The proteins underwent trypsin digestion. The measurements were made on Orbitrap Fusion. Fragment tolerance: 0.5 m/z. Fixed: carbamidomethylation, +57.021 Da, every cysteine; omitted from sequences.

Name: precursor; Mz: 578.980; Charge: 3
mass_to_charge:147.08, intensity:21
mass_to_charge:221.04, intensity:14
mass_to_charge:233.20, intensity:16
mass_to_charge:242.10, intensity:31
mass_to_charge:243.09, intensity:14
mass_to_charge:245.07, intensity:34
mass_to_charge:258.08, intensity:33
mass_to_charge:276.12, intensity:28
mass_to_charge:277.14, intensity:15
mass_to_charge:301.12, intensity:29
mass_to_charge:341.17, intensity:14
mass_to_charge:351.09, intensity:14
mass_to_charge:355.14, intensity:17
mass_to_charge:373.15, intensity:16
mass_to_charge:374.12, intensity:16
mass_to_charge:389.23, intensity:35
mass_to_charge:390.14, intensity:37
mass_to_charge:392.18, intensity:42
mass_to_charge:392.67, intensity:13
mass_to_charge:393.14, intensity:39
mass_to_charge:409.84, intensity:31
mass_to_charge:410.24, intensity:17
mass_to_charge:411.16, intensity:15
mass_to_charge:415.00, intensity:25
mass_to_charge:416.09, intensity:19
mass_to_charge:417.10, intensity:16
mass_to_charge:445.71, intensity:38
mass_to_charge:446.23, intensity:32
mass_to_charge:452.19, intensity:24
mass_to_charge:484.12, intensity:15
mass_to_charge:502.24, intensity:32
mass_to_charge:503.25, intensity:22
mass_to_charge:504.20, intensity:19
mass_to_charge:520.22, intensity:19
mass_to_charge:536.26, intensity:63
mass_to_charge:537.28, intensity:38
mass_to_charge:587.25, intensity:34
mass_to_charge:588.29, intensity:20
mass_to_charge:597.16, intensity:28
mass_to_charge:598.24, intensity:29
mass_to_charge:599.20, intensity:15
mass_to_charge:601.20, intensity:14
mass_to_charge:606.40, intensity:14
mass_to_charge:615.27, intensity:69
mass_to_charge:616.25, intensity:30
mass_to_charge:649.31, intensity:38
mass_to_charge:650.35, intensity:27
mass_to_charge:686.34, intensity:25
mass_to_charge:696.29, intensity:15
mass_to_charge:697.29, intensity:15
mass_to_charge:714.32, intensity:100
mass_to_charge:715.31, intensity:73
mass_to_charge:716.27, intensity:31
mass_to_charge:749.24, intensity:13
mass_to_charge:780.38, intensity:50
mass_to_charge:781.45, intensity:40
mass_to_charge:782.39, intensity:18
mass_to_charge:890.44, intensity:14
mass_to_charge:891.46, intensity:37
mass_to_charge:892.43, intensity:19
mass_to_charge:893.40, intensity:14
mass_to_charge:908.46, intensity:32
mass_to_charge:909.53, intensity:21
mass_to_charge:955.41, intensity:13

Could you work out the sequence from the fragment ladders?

In neutral form, the 3+ precursor at m/z 578.980 has a mass of 1733.918 Da.

Beginning at water plus a proton (19.018), read the y ions from the C-terminus:
y1 147.08: +128.06 = K/Q
y2 276.12: +129.04 = E
y3 389.23: +113.11 = L/I
y4 536.26: +147.03 = F
y5 649.31: +113.05 = L/I
y6 780.38: +131.07 = M
y7 908.46: +128.08 = K/Q
Mass difference, last y ion to MH+: 826.47 = residues not identified by this step

b series, N-terminal end first, starting from the mass of a proton (1.007):
b2 301.12: +300.11 = a gap that fits H + Y, or N + W (order open)
b3 415.00: +113.88 = N
b4 502.24: +87.24 = S
b5 615.27: +113.03 = L/I
b6 714.32: +99.05 = V
b8 955.41: +241.09 = a gap that fits K/Q + L/I (order open)

Given the precursor mass, the b ion at 714.32 and the y ion at 908.46 break bonds that are 113.15 apart: L/I

Result: [300.11]NSLVL(K/Q)MLFLE(K/Q), incomplete where a mass is shown. L stands for leucine or isoleucine, which have the same mass.

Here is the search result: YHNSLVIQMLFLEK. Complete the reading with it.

- YH: calculated 300.122, observed 300.11
Calculated mass 1733.917 Da; observed 1733.918 Da.

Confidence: secure, 99%
Annotation: 147.08 = y1; 276.12 = y2; 301.12 = b2; 389.23 = y3; 415.00 = b3; 484.12 = b4-H2O; 502.24 = b4; 536.26 = y4; 597.16 = b5-H2O; 598.24 = b5-NH3; 599.20 = b5-NH3 13C; 615.27 = b5; 616.25 = b5 13C; 649.31 = y5; 686.34 = a6; 696.29 = b6-H2O; 697.29 = b6-NH3; 714.32 = b6; 780.38 = y6; 890.44 = y7-H2O; 908.46 = y7; 909.53 = y7 13C; 955.41 = b8